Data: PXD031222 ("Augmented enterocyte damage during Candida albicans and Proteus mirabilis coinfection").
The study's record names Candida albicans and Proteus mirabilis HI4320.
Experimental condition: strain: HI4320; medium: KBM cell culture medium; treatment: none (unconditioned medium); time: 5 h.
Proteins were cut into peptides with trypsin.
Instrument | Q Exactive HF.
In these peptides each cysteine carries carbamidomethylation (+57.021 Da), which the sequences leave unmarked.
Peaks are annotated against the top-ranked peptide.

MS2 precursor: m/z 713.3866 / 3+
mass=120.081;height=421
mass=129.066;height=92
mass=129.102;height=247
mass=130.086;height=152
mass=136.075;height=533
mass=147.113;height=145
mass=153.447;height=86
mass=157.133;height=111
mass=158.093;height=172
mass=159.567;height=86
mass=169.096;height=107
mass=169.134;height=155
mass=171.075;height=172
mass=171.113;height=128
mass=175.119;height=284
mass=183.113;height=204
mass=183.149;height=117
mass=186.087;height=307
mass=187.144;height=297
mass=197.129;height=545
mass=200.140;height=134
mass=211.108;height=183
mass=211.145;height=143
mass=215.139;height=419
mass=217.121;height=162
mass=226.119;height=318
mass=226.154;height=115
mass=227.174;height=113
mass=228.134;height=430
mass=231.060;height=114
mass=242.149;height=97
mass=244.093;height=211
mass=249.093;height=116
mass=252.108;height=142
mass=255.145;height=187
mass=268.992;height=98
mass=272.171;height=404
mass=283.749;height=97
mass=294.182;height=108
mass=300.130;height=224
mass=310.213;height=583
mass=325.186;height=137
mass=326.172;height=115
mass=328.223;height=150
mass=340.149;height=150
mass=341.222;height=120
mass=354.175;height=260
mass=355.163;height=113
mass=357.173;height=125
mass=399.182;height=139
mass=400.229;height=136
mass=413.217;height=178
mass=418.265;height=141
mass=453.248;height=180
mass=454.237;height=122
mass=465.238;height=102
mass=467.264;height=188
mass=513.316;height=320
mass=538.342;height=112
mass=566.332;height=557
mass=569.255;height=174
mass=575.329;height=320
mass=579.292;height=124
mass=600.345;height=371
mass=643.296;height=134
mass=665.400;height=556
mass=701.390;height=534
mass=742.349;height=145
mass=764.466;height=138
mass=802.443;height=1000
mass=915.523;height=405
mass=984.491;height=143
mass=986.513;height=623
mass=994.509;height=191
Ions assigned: 158.093 (y1-NH3), 169.134 (a2), 175.119 (y1), 197.129 (b2), 255.145 (y2-NH3), 272.171 (y2), 325.186 (b3), 354.175 (int PQQ), 400.229 (y3), 453.248 (b4), 467.264 (int PQQL), 513.316 (y4), 566.332 (b5), 600.345 (y5), 665.400 (b6), 701.390 (y6), 764.466 (b7), 802.443 (y7), 915.523 (y8), 994.509 (b9)
Assignment: VPQQLVVDDTQITTSIQPR
Probability correct: 99%
Modified residues: none
Formula: C92H156N26O32
Calculated mass: 2137.1379 Da
Intensity explained: 40%
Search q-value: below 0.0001
Source protein: Cell division protein FtsP (ftsP, B4F2J0)
Neutral mass: 2137.138 Da
Residues whose order the peaks leave open: V1-P2, T10-Q11